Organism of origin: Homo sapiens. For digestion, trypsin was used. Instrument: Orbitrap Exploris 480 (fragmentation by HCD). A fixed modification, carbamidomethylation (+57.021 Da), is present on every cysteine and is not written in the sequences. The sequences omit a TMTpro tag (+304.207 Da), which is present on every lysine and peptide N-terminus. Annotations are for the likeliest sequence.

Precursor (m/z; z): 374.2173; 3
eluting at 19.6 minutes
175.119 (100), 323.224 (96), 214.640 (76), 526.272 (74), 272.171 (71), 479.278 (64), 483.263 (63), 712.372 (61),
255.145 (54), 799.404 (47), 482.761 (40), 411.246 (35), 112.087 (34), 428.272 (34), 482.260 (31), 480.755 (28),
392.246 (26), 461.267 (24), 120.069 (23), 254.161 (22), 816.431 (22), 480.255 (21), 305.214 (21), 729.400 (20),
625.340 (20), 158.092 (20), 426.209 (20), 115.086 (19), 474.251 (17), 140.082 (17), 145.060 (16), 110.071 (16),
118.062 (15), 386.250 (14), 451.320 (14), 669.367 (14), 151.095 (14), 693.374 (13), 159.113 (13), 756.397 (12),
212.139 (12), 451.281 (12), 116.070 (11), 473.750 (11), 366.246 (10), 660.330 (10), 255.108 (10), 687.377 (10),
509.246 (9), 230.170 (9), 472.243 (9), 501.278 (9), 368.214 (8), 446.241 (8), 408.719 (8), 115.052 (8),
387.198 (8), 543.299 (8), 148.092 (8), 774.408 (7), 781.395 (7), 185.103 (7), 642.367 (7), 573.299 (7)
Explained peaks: y1 +R 175.119; y2 +P 272.171; y3 +R 428.272; y3^2 214.640; y4 +D 543.299; y5 +V 642.367; y6 +S 729.400; b1 +S 392.246; b2 +S 479.278; b4 +VD 693.374; y1-NH3 158.092; y2-H2O 254.161; y2-NH3 255.145; y3-NH3 411.246; y4-NH3 526.272; y5-NH3 625.340; y6-NH3 712.372; b2-H2O 461.267; a2 451.281; parent-H2O^3 368.214; R-NH3 immonium 112.087; whole tag 305.214
Candidate peptides:
- SSVDRPR | 99%
Calculated mass: 1119.6321 Da
Explained intensity: 52%